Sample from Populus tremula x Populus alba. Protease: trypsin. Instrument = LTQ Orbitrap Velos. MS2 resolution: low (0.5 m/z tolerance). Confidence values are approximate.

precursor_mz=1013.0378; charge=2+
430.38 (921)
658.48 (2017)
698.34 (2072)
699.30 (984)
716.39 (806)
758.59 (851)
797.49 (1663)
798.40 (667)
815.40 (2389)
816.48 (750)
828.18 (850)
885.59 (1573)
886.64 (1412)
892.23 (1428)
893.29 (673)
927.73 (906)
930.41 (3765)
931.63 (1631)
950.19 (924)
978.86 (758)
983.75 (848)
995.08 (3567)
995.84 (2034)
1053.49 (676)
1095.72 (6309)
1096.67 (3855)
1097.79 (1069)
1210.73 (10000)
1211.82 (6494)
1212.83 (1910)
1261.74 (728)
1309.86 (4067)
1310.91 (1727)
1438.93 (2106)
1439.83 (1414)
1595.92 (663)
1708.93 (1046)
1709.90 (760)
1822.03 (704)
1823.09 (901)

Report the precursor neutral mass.
A neutral mass of 2024.061 Da follows from (m/z − 1.00728) × 2.

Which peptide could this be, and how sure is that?
EIESQEVDPIQVDLLLGK, very strong

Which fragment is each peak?
1210.73 [y11] | 1211.82 [y11+i] | 1095.72 [y10] | 1309.86 [y12] | 1096.67 [y10+i] | 930.41 [b8] | 815.40 [b7] | 1438.93 [y13] | 698.34 [b6-18] | 658.48 [y6] | 1310.91 [y12+i] | 797.49 [b7-18] | 885.59 [y8] | 892.23 [y16^2] | 1439.83 [y13+i] | 1708.93 [b15] | 430.38 [y4] | 1823.09 [b16+i] | 716.39 [b6] | 1709.90 [b15+i] | 816.48 [b7+i] | 1822.03 [b16] | 1595.92 [b14]

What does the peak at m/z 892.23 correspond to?
The ion y16^2 gives the peak at m/z 892.23; it corresponds to the last 16 residues (ESQEVDPIQVDLLLGK), charge 2+.

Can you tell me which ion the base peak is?
The ion observed at m/z 1210.73 is y11. It represents the last 11 residues (DPIQVDLLLGK), charge 1+.

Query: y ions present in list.
y4, y6, y8, y10, y11, y12, y13 and y16.

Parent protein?
Tetratricopeptide repeat-like domain-containing protein (POPTR_008G003800, A9PFJ0, Populus trichocarpa), residues 318 to 335 (other genes whose proteins hold it: 2).